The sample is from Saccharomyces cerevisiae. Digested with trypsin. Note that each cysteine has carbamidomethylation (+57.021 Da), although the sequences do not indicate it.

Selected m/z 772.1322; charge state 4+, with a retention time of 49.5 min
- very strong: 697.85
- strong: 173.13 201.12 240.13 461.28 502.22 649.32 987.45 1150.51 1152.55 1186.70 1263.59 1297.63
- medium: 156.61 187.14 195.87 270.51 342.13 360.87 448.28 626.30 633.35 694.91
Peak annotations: 461.28 (y4); 1297.63 (y12); 649.32 (y12^2+); 697.85 (y13^2+); 987.45 (b8); 1150.51 (b9); 1263.59 (b10); 173.13 (IS-28 internal); 201.12 (IS internal)
Matches:
#1 DVDWDKLDYLVIDTPPGTSDEHISINK | 60%
Observed mass: 3084.500 Da